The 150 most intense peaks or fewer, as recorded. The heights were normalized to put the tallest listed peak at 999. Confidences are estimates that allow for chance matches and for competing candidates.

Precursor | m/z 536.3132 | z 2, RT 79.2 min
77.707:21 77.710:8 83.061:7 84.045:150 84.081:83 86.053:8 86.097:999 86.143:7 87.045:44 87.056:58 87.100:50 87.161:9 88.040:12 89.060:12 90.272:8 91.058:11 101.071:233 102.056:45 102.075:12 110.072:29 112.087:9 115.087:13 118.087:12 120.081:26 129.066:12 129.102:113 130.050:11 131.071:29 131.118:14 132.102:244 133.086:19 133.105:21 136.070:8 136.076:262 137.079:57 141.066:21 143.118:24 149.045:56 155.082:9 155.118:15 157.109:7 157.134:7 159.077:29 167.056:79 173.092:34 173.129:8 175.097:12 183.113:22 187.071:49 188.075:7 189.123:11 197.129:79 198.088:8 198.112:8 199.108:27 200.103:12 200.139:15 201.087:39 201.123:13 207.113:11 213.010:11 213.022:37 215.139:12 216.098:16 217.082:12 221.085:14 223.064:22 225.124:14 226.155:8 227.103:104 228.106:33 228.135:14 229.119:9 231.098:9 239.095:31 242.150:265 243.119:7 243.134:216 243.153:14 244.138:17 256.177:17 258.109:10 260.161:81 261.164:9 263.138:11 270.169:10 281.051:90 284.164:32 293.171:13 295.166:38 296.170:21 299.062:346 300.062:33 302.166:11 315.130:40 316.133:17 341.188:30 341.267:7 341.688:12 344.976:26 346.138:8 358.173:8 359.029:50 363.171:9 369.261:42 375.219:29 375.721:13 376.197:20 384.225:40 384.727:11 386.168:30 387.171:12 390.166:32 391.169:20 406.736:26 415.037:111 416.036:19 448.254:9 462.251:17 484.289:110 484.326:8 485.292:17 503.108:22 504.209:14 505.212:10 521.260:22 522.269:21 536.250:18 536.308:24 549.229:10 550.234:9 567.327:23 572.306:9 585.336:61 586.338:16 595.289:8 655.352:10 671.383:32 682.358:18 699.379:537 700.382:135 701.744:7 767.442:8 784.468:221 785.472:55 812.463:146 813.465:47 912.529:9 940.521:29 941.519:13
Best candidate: RVLDTNIQL
Chance of being right: 0.99
Mods: none
Chemical formula: C46H82N14O15
Calculated mass: 1070.6084 Da
Protein: Protein phosphatase 1M (PPM1M, Q96MI6)
Position in protein: 345-353
Order not fixed by the main ion series: R1-V2
Labelled peaks: 132.102: y1; 260.161: y2; 256.177: b2; 369.261: b3; 484.289: b4; 585.336: b5; 293.171: b5++; 699.379: b6; 812.463: b7; 406.736: b7++; 940.521: b8; 242.150: y2-H2O; 243.134: y2-NH3; 567.327: b5-H2O; 284.164: b5-H2O++; 682.358: b6-NH3; 341.188: b6-H2O++; 462.251: b8-NH3++; 341.267: a3; 671.383: a6; 784.468: a7; 912.529: a8; 536.308: parent++; 198.088: internal TN-H2O; 200.139: internal NI-CO; 201.123: internal LD-CO; 216.098: internal TN; 217.082: internal DT; 228.135: internal NI; 229.119: internal LD; 84.045: imm. Q-NH3; 86.097: imm. L/I; 87.056: imm. N; 88.040: imm. D; 101.071: imm. Q; 112.087: imm. R-NH3; 102.075: imm. Q M+1; 133.105: y1 M+1; 243.153: y2-H2O M+1; 244.138: y2-NH3 M+1; 261.164: y2 M+1; 341.688: b6-H2O++ M+1; 485.292: b4 M+1; 586.338: b5 M+1; 700.382: b6 M+1; 785.472: a7 M+1; 813.465: b7 M+1; 941.519: b8 M+1

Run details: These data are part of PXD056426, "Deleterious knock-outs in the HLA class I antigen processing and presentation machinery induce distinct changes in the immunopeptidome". The specimen is from Homo sapiens. Experimental condition: strain: HAP1; material: cultured cells; extract: HLA class I immunopeptides (W6/32 immunoprecipitation). Digestion enzyme: none used. Note that the data were acquired on Q Exactive HF with HCD fragmentation.